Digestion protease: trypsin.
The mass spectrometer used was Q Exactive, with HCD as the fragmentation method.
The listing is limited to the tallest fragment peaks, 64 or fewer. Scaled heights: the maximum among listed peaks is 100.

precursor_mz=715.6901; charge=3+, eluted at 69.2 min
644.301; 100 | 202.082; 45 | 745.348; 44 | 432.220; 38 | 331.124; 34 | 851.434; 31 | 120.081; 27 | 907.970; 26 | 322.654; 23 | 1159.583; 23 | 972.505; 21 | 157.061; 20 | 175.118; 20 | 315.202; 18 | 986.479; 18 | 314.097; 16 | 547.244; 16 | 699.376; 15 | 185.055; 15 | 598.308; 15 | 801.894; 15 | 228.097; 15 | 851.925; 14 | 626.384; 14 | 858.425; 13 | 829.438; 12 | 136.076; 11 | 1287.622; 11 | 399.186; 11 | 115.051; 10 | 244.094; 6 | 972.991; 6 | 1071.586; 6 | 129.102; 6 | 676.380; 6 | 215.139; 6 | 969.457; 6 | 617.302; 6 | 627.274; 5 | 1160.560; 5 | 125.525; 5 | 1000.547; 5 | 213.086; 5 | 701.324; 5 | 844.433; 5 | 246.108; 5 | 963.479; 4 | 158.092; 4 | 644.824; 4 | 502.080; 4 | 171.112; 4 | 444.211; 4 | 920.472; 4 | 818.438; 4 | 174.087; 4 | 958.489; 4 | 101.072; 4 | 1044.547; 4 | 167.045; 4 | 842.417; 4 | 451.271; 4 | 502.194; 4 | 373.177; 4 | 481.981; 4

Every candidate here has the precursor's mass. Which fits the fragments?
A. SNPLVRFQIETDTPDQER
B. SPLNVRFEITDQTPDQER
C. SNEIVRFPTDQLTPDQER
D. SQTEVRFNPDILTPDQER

C, which is SNEIVRFPTDQLTPDQER. b and y ions matched in the spectrum: 9 for A, 7 for B, 20 for C and 9 for D.

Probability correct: 99%
Peak assignments: imm Q at 101.072 | imm F at 120.081 | y(1)-NH3+ at 158.092 | a(2)+ at 174.087 | y(1)+ at 175.118 | b(2)-NH3+ at 185.055 | b(2)+ at 202.082 | internal PD at 213.086 | internal LT at 215.139 | internal NE at 244.094 | b(3)-NH3+ at 314.097 | y(5)++ at 322.654 | b(3)+ at 331.124 | y(6)++ at 373.177 | y(3)+ at 432.220 | b(4)+ at 444.211 | y(4)+ at 547.244 | y(5)-NH3+ at 627.274 | y(5)+ at 644.301 | b(6)+ at 699.376 | y(6)+ at 745.348 | y(13)++ at 801.894 | y(14)-H2O++ at 842.417 | y(14)++ at 851.434 | y(7)+ at 858.425 | y(15)++ at 907.970 | y(16)-H2O++ at 963.479 | y(8)-NH3+ at 969.457 | y(16)++ at 972.505 | y(8)+ at 986.479 | b(9)+ at 1044.547 | b(10)+ at 1159.583 | b(11)+ at 1287.622